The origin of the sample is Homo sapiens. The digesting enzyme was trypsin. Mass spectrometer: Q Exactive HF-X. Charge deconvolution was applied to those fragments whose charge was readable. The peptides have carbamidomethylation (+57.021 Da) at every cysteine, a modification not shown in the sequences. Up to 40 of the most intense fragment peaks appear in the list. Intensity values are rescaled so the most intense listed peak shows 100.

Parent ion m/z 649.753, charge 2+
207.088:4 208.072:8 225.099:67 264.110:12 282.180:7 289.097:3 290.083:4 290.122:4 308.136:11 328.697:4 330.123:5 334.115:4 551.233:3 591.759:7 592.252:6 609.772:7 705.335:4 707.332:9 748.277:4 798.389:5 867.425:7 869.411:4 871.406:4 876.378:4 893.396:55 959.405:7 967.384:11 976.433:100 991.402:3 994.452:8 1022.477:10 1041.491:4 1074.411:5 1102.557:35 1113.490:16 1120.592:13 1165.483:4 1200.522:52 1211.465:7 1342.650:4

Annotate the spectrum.
207.09,b2-H2O
225.10,b2
289.10,y2-H2O
290.08,y2-NH3
308.14,b3-H3PO4
551.23,y4
707.33,y5
748.28,b6
876.38,y7-NH3
893.40,y7
976.43,y8-H3PO4
1022.48,b9-H3PO4
1074.41,y8
1113.49,y9-H3PO4
1211.47,y9

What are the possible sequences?
1. SHT[Phospho]GERPFQC (confidence 99%)

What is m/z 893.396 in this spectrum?
The m/z 893.396 peak is y7, meaning the last 7 residues (GERPFQC), charge 1+.

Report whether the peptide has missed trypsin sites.
No, none.